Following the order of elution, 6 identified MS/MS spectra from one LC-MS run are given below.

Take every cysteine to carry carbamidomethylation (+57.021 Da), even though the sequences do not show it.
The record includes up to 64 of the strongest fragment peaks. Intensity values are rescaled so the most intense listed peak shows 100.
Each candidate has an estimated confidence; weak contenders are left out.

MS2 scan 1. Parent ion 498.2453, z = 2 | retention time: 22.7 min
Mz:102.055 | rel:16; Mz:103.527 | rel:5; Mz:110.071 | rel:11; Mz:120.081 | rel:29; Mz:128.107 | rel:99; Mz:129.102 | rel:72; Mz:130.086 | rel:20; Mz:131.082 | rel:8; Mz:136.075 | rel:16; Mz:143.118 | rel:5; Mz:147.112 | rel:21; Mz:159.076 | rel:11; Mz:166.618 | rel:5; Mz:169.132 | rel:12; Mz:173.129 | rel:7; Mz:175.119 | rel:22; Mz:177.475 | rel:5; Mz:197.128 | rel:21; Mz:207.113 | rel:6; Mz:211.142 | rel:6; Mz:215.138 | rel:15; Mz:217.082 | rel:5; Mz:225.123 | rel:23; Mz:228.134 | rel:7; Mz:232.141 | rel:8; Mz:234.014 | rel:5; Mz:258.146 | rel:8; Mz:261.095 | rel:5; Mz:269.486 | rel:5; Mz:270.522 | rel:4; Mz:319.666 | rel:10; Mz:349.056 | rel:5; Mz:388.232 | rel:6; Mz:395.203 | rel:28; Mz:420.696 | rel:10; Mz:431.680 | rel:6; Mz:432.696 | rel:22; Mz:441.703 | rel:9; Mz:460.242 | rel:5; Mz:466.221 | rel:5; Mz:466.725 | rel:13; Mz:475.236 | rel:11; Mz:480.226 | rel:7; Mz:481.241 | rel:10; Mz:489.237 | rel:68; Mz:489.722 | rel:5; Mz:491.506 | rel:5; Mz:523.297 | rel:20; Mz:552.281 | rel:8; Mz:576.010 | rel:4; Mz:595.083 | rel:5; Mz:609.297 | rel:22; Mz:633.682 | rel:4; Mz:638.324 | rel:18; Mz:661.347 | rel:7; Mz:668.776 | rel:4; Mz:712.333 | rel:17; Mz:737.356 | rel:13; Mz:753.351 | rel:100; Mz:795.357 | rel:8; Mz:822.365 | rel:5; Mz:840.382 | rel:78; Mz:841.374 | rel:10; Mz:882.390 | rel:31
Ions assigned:
- 175.12: y1
- 232.14: y2
- 395.20: y3
- 523.30: y4
- 638.32: y5
- 319.67: y5 2+
- 753.35: y6
- 840.38: y7
- 420.70: y7 2+
- 822.37: y7-H2O
- 225.12: b2-H2O
- 128.11: a1
- 215.14: a2
- 489.24: p-H2O 2+
- 136.08: immonium Y
Peptide call: (+42.01)-ISDDKYGR - very strong
Formula: C42H66N12O16; Precursor mass error: +4.1 ppm; Order not fixed by the main ion series: none

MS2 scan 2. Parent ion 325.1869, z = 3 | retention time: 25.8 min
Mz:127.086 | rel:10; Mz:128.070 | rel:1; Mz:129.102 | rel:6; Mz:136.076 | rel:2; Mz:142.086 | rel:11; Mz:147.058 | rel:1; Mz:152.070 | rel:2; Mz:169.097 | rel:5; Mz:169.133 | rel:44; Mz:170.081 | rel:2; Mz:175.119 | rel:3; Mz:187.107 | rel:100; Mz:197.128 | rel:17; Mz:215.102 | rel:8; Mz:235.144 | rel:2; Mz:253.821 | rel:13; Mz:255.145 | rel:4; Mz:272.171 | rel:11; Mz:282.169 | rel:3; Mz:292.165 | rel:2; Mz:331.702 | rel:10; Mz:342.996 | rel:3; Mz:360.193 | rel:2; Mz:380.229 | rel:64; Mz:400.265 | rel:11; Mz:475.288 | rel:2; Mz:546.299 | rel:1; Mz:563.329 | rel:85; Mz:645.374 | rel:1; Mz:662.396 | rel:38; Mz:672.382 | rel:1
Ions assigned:
- 175.12: y1
- 272.17: y2
- 400.27: y3
- 563.33: y4
- 282.17: y4 2+
- 662.40: y5
- 331.70: y5 2+
- 380.23: y6 2+
- 253.82: y6 3+
- 215.10: b2
- 255.15: y2-NH3
- 546.30: y4-NH3
- 645.37: y5-NH3
- 187.11: a2
- 169.13: internal VP-CO
- 197.13: internal VP
- 292.17: internal YK
- 360.19: internal PVY
- 136.08: immonium Y
Peptide call: DVPVYKPR - very strong
Formula: C45H72N12O12; Precursor mass error: -0.4 ppm; Order not fixed by the main ion series: D1-V2

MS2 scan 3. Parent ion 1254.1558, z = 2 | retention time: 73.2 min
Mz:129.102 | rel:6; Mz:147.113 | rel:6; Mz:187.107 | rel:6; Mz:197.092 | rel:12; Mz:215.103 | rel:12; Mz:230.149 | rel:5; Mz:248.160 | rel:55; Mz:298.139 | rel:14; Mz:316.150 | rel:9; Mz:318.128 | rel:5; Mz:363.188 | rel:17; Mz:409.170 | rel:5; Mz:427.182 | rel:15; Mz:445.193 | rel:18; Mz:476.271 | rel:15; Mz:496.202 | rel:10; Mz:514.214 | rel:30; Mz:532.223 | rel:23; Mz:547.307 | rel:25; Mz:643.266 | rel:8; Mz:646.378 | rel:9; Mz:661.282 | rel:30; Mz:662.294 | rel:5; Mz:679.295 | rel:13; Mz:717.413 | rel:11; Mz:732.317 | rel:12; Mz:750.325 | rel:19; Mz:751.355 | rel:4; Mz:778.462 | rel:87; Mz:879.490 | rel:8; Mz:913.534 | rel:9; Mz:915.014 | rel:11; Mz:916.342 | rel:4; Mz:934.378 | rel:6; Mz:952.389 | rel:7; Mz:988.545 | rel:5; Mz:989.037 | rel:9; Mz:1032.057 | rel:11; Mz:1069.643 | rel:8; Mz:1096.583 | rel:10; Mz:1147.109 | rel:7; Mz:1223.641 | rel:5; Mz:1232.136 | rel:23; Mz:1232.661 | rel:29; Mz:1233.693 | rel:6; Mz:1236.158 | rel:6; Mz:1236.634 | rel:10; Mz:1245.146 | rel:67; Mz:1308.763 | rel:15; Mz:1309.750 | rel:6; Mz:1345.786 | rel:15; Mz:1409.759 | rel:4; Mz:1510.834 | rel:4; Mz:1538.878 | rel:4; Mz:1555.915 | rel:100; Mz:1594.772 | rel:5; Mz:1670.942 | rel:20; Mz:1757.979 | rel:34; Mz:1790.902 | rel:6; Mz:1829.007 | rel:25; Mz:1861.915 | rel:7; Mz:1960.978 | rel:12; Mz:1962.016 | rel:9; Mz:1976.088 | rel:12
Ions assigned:
- 147.11: y1
- 248.16: y2
- 363.19: y3
- 476.27: y4
- 547.31: y5
- 646.38: y6
- 717.41: y7
- 913.53: y9
- 1069.64: y10
- 1345.79: y12
- 1555.92: y14
- 778.46: y14 2+
- 1670.94: y15
- 1757.98: y16
- 879.49: y16 2+
- 1829.01: y17
- 915.01: y17 2+
- 1976.09: y18
- 988.55: y18 2+
- 1032.06: y19 2+
- 1096.58: y20 2+
- 1147.11: y21 2+
- 215.10: b2
- 316.15: b3
- 445.19: b4
- 532.22: b5
- 679.30: b6
- 750.33: b7
- 952.39: b9
- 1594.77: b14
- 1790.90: b16
- 1861.92: b17
- 1960.98: b18
- 129.10: y1-H2O
- 230.15: y2-H2O
- 1538.88: y14-NH3
- 197.09: b2-H2O
- 298.14: b3-H2O
- 427.18: b4-H2O
- 514.21: b5-H2O
- 661.28: b6-H2O
- 732.32: b7-H2O
- 934.38: b9-H2O
- 187.11: a2
- 1245.15: p-H2O 2+
- 318.13: internal TES
Peptide call: (+42.01)-TATESFASDPILYRPVAVALDTK - very strong
Formula: C113H179N27O37; Precursor mass error: +0.6 ppm; Order not fixed by the main ion series: T1-A2, P10-I11, L12-Y13, P15-V16

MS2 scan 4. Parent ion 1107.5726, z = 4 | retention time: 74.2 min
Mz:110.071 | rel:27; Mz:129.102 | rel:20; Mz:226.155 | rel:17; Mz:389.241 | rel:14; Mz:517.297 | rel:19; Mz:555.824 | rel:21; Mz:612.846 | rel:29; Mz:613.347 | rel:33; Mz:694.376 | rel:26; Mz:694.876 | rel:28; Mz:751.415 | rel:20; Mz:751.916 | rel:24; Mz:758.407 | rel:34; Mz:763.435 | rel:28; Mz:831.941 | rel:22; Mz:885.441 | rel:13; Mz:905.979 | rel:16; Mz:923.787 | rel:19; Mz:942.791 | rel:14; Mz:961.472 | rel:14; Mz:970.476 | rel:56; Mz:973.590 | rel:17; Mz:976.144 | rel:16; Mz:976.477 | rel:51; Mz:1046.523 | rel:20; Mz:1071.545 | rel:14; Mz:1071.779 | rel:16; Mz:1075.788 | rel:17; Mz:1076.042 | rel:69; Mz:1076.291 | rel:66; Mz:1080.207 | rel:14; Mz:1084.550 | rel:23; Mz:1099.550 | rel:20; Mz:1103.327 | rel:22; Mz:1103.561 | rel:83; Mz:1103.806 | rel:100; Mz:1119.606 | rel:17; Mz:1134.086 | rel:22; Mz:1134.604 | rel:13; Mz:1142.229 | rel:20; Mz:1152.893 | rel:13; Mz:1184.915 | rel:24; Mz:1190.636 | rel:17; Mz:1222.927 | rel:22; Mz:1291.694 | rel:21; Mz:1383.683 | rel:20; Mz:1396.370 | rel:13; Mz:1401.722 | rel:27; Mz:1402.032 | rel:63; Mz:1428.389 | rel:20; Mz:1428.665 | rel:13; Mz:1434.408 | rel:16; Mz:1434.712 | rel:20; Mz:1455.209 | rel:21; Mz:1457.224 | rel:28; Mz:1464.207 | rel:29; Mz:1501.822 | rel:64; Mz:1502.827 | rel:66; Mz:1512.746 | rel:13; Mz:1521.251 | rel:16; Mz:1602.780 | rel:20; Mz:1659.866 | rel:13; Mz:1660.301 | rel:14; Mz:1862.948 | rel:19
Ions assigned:
- 389.24: y3
- 517.30: y4
- 763.44: y6
- 1119.61: y9
- 1190.64: y10
- 1291.69: y11
- 1501.82: y13
- 751.42: y13 2+
- 226.16: b2
- 973.59: b9
- 555.82: b10 2+
- 612.85: b11 2+
- 694.38: b12 2+
- 758.41: b13 2+
- 831.94: b14 2+
- 976.14: b25 3+
- 1103.56: b29 3+
- 129.10: y1-H2O
- 961.47: b16-NH3 2+
- 1455.21: b25-NH3 2+
- 110.07: immonium H
- 613.35: b11 2+ isotope
- 694.88: b12 2+ isotope
- 751.92: y13 2+ isotope
- 976.48: b25 3+ isotope
- 1502.83: y13 isotope
Peptide call: KPPTHITVVHNYQFFELDVYHSDGTPLTADQIFVQLEK - strong
Formula: C205H304N50O60; Precursor mass error: +7.7 ppm; Order not fixed by the main ion series: K1-P2, P3-V9, F15-T25, P26-L27, D30-I32, F33-V34, L36-K38

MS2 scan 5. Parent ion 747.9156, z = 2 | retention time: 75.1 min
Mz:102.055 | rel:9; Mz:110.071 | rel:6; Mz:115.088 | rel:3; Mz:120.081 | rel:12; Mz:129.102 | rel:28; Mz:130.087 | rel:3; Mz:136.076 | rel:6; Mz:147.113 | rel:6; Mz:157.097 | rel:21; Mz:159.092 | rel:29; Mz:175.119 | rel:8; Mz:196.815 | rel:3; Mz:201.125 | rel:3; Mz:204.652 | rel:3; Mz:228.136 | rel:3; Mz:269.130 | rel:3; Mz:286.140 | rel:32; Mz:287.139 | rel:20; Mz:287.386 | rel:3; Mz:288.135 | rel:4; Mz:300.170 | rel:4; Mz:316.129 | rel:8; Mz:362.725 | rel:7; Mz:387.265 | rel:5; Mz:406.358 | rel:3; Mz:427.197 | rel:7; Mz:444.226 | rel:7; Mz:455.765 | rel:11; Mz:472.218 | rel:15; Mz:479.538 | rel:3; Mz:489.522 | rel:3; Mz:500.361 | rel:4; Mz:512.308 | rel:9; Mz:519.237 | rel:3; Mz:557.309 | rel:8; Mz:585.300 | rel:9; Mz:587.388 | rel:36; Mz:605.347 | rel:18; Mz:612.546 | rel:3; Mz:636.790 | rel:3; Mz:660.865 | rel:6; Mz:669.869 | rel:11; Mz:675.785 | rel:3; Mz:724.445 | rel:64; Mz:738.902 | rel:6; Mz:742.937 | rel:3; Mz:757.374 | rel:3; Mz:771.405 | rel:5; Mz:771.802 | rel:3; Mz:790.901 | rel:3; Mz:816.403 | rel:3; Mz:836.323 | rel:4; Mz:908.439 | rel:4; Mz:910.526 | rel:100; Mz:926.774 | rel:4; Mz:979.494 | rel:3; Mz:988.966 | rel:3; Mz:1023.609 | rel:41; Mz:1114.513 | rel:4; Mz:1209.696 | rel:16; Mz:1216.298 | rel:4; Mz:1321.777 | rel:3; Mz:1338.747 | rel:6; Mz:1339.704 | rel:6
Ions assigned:
- 175.12: y1
- 500.36: y4
- 587.39: y5
- 724.45: y6
- 362.73: y6 2+
- 910.53: y7
- 455.77: y7 2+
- 1023.61: y8
- 512.31: y8 2+
- 1209.70: y9
- 605.35: y9 2+
- 1338.75: y10
- 669.87: y10 2+
- 157.10: b2
- 286.14: b3
- 472.22: b4
- 585.30: b5
- 908.44: b7
- 660.87: b11 2+
- 129.10: a2
- 444.23: a4
- 557.31: a5
- 738.90: p-H2O 2+
- 201.13: internal SI
- 288.14: internal EW-CO
- 300.17: internal WL
- 316.13: internal EW
- 102.06: immonium E
- 110.07: immonium H
- 159.09: immonium W
Peptide call: GVEWLWHSIVIR - very strong
Formula: C72H107N19O16; Precursor mass error: +1.6 ppm; Order not fixed by the main ion series: G1-V2, I9-I11

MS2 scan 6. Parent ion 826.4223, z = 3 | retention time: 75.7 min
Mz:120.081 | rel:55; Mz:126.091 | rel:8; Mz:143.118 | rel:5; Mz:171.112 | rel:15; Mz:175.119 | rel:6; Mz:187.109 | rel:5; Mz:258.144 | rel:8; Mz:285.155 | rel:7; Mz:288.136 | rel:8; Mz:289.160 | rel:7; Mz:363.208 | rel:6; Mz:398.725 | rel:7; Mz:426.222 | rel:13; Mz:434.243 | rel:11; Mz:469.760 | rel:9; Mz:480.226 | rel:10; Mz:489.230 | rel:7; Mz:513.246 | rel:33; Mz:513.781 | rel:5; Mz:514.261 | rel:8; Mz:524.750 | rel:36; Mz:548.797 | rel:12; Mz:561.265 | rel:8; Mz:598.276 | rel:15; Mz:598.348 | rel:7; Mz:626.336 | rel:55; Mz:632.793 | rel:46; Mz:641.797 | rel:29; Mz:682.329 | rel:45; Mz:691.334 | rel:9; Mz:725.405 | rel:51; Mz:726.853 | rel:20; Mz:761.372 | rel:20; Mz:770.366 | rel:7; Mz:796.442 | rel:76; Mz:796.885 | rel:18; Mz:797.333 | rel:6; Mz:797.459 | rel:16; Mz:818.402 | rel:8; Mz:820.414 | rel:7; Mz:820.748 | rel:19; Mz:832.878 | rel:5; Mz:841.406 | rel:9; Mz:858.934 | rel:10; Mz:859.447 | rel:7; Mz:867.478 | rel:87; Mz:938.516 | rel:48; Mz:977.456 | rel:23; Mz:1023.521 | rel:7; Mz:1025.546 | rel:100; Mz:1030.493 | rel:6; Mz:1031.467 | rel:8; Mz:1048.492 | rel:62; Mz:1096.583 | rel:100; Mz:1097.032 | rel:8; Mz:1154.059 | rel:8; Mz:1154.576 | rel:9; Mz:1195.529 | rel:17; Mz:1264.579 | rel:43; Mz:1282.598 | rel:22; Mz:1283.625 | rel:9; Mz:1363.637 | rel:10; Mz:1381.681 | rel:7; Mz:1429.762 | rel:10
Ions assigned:
- 175.12: y1
- 289.16: y2
- 426.22: y3
- 513.25: y4
- 626.34: y5
- 725.41: y6
- 363.21: y6 2+
- 796.44: y7
- 398.73: y7 2+
- 867.48: y8
- 434.24: y8 2+
- 938.52: y9
- 469.76: y9 2+
- 1025.55: y10
- 1096.58: y11
- 548.80: y11 2+
- 1429.76: y14
- 858.93: y17 2+
- 1023.52: y20 2+
- 1154.06: y22 2+
- 171.11: b1
- 285.16: b2
- 561.27: b4
- 977.46: b8
- 489.23: b8 2+
- 1048.49: b9
- 524.75: b9 2+
- 1282.60: b11
- 641.80: b11 2+
- 691.33: b12 2+
- 726.85: b13 2+
- 770.37: b14 2+
- 841.41: b16 2+
- 480.23: b8-H2O 2+
- 1030.49: b9-H2O
- 1031.47: b9-NH3
- 1264.58: b11-H2O
- 632.79: b11-H2O 2+
- 1363.64: b12-H2O
- 682.33: b12-H2O 2+
- 796.89: b15-H2O 2+
- 143.12: a1
- 820.41: p-H2O 3+
- 820.75: p-NH3 3+
- 187.11: internal SV
- 258.14: internal SVA
- 120.08: immonium F
Peptide call: (+42.01)-KNFESLSEAFSVASAAAVLSHNR - very strong
Formula: C108H169N31O36; Precursor mass error: +4.2 ppm; Order not fixed by the main ion series: S5-L6, S7-E8, F10-S11

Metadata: Species sampled: Homo sapiens. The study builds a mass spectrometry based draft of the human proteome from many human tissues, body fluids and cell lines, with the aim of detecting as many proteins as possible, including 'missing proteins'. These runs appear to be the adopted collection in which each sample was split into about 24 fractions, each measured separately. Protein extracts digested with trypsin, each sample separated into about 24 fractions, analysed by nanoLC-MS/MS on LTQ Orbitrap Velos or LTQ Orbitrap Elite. Cleavage enzyme: trypsin. MS2 fragmentation method: HCD.